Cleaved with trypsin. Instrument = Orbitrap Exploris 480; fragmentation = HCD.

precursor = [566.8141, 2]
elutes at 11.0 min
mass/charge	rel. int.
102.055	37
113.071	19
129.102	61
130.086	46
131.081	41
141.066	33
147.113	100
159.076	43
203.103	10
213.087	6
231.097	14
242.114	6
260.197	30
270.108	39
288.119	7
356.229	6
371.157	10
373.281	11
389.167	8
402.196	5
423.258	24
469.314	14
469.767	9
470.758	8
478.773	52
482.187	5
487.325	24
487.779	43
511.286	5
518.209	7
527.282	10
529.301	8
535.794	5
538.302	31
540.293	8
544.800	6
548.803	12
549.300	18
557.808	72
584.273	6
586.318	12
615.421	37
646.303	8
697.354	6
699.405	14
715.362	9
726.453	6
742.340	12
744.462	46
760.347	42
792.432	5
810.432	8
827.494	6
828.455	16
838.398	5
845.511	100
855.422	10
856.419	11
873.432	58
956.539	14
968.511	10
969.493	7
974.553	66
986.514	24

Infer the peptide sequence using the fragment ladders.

The precursor, m/z 566.8141 with charge state 2+, has neutral mass 1131.614 Da.

Here is the y series, read from the C-terminus and starting from water plus a proton (19.018):
y1 147.113: +128.095 = K
y2 260.197: +113.084 = L/I
y3 373.281: +113.084 = L/I
y4 487.325: +114.044 = N
y5 615.421: +128.096 = K
y6 744.462: +129.041 = E
y7 845.511: +101.049 = T
y8 974.553: +129.042 = E
Delta (MH+ - last y): 158.07 = a gap, perhaps A + S, or G + T

b series from the N-terminal end, starting value H+ (1.007):
b2 159.076: +158.069 = a gap, perhaps A + S, or G + T
b3 288.119: +129.043 = E
b4 389.167: +101.048 = T
b5 518.209: +129.042 = E
b6 646.303: +128.094 = K
b7 760.347: +114.044 = N
b8 873.432: +113.085 = L/I
b9 986.514: +113.082 = L/I
From the last b ion up to MH+ less water: 128.10 = K

Putting the steps together: <158.069>ETEKNLLK. This is not a full sequence. L stands for leucine or isoleucine, which have the same mass.

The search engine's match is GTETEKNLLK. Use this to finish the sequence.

The gap of 158.069 is GT, calculated 158.069.
Peptide mass: 1131.614 Da (calculated).

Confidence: 99%
Assignments:
147.113: y1
260.197: y2
373.281: y3
487.325: y4
615.421: y5
744.462: y6
845.511: y7
423.258: y7^2
974.553: y8
487.779: y8^2
538.302: y9^2
159.076: b2
288.119: b3
389.167: b4
518.209: b5
646.303: b6
760.347: b7
873.432: b8
986.514: b9
129.102: y1-H2O
130.086: y1-NH3
469.314: y4-H2O
726.453: y6-H2O
827.494: y7-H2O
956.539: y8-H2O
478.773: y8-H2O^2
529.301: y9-H2O^2
141.066: b2-H2O
270.108: b3-H2O
371.157: b4-H2O
742.340: b7-H2O
855.422: b8-H2O
968.511: b9-H2O
969.493: b9-NH3
131.081: a2
557.808: precursor-H2O^2
203.103: int TE-CO
213.087: int TE-H2O
231.097: int TE
356.229: int KNL
102.055: Imm-E
856.419: b8-H2O M+1